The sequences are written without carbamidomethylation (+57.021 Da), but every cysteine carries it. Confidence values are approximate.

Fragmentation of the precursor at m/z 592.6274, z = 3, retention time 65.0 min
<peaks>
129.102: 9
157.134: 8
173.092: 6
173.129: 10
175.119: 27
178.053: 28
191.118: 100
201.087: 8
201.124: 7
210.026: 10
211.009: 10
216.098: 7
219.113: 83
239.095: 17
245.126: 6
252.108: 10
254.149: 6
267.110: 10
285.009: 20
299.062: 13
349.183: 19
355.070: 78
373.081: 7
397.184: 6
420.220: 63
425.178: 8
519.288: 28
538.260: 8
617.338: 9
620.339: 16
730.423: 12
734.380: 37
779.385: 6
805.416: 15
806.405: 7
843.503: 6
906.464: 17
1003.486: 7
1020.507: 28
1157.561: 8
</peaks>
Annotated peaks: 173.092: int TA, 173.129: int LS-CO, 175.119: y1, 191.118: a2, 201.087: int AE, 201.124: int LS, 216.098: int NT, 219.113: b2, 245.126: y2-NH3, 252.108: int HN, 267.110: int EH, 349.183: y3, 420.220: y4, 425.178: int SAEH, 519.288: y5, 620.339: y6, 734.380: y7, 779.385: y15++, 805.416: y8, 906.464: y9, 1003.486: y10-NH3, 1020.507: y10, 1157.561: y11
Top hit: FALSAEHNTANTVASSR
Posterior probability: 0.99
Close rivals: none close
Molecular formula: C74H118N24O27
Calculated monoisotopic mass: 1774.8598 Da
Precursor mass error: +0.3 ppm
Matched intensity: 67%
Backbone bonds with an ion: 11 of 16
Source protein: Uncharacterized protein (LtaPh_3431100, A0A640KRZ0)
Residues: 169-185
Protein's organism: Leishmania tarentolae
Observed mass: 1774.860 Da

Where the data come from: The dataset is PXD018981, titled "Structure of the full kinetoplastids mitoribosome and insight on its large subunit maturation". Organisms in this study: Leishmania tarentolae and Trypanosoma cruzi cruzi. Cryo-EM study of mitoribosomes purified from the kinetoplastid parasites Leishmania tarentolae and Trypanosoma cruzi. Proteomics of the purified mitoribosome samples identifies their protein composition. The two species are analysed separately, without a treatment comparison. Protease for the digest: trypsin. Mass spectrometer Q Exactive, fragmentation HCD.